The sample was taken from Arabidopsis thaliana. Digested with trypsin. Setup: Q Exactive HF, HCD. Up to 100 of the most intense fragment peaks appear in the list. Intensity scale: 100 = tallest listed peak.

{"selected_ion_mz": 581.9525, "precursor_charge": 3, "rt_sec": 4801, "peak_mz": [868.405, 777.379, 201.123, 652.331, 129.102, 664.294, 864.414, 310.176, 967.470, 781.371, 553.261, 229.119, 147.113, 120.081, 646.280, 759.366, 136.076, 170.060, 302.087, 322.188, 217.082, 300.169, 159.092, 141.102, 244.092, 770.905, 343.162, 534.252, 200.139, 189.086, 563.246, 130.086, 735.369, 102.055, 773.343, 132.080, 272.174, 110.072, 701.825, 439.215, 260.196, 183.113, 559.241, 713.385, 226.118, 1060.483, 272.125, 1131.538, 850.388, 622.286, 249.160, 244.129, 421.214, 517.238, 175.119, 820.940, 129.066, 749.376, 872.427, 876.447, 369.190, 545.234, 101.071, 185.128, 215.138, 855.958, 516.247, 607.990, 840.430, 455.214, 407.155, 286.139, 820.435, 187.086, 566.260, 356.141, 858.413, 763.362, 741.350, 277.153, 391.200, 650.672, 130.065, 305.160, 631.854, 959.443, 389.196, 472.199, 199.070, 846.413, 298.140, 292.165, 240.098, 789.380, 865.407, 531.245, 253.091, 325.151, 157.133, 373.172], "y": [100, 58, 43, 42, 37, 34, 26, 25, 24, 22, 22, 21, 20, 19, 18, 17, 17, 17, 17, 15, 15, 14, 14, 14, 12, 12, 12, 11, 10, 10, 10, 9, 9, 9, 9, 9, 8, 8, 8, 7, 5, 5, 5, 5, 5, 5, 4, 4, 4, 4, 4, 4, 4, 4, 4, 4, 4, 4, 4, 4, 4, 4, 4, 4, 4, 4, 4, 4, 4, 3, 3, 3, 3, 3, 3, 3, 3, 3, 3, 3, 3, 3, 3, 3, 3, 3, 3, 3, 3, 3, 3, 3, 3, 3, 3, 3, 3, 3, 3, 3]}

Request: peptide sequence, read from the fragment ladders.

Precursor: m/z 581.9525; charge: 3+; neutral mass: 1742.836 Da.

y ions in order from the C-terminus, measured from water plus a proton (19.018):
y1 147.113: +128.095 = K
y2 310.176: +163.063 = Y
y3 439.215: +129.039 = E
y4 553.261: +114.046 = N
y5 652.331: +99.070 = V
y6 781.371: +129.040 = E
y7 868.405: +87.034 = S
y8 967.470: +99.065 = V
From the last y ion to the whole peptide (MH+): 776.37 = a stretch of undetermined residues

Starting from a proton (1.007), the b series reads from the N-terminus:
b2 244.129: +243.122 = a gap, perhaps D + K, or R + S
b3 391.200: +147.071 = F
b5 563.246: +172.046 = a gap, perhaps D + G
b6 664.294: +101.048 = T
b7 777.379: +113.085 = L/I
b8 876.447: +99.068 = V

These steps get as far as [gap 243.122]F[gap 172.046]TLVSEVNEYK, leaving the gaps open. Mass does not tell L from I, so L stands for either.

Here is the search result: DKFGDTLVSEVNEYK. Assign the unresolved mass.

243.122 = DK (calculated 243.122)
172.046 = GD (calculated 172.048)
Whole peptide: calculated 1742.836 Da, measured 1742.836.

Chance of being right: 0.99
Fragment ions: 102.055 [immonium E]; 120.081 [immonium F]; 129.102 [y(1)-H2O]; 130.086 [y(1)-NH3]; 136.076 [immonium Y]; 147.113 [y(1)]; 189.086 [internal DT-CO]; 199.070 [internal DT-H2O]; 201.123 [internal EV-CO]; 215.138 [internal TL]; 217.082 [internal DT]; 226.118 [b(2)-H2O]; 229.119 [internal EV]; 244.092 [internal NE]; 244.129 [b(2)]; 292.165 [y(2)-H2O]; 310.176 [y(2)]; 325.151 [internal EVN-H2O]; 343.162 [internal EVN]; 389.196 [b(7)++]; 391.200 [b(3)]; 407.155 [internal NEY]; 439.215 [y(3)]; 545.234 [b(5)-H2O]; 553.261 [y(4)]; 563.246 [b(5)]; 646.280 [b(6)-H2O]; 652.331 [y(5)]; 664.294 [b(6)]; 759.366 [b(7)-H2O]; 763.362 [y(6)-H2O]; 777.379 [b(7)]; 781.371 [y(6)]; 850.388 [y(7)-H2O]; 868.405 [y(7)]; 872.427 [precursor++]; 876.447 [b(8)]; 967.470 [y(8)]